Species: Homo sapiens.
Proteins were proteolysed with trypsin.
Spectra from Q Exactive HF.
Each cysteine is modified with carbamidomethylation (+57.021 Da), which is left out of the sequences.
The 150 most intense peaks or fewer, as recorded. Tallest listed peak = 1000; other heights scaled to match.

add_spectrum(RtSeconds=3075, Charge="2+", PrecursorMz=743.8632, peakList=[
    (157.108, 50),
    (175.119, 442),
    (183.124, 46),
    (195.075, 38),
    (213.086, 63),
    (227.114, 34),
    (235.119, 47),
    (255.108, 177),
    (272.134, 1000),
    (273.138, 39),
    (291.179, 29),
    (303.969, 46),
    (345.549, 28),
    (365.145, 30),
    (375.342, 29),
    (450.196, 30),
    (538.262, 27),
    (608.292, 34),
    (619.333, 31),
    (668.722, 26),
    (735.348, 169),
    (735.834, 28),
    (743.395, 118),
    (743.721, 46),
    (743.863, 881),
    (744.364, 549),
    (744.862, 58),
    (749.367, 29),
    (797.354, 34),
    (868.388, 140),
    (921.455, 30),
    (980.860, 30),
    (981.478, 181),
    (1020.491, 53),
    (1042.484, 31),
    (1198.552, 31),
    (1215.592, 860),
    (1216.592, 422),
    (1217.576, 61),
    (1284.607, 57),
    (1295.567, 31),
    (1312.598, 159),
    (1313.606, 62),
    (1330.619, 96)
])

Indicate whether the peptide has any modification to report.
No modification to report.

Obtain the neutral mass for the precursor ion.
1485.712 Da; that is (m/z − 1.00728) times 2.

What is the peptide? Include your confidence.
RDPHLACVAYER (99%)

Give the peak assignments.
272.134 b2+ | 743.863 p++ | 1215.592 y10+ | 744.364 p++ isotope | 175.119 y1+ | 1216.592 y10+ isotope | 981.478 y8+ | 255.108 b2-NH3+ | 735.348 p-NH3++ | 1312.598 b11+ | 868.388 y7+ | 1330.619 y11+ | 213.086 DP internal | 1313.606 b11+ isotope | 744.862 p++ 2nd isotope | 1284.607 a11+ | 1020.491 b9+ | 157.108 y1-H2O+ | 235.119 PH internal | 273.138 b2+ isotope | 797.354 y6+ | 608.292 y10++ | 1198.552 y10-NH3+ | 1295.567 b11-NH3+ | 619.333 b5+ | 450.196 y3-NH3+ | 538.262 y4+

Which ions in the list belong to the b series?
b2, b5, b9 and b11.

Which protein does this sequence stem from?
Clathrin heavy chain 2 (CLTCL1, P53675), residues 912 to 923 (other genes whose proteins hold it: 1).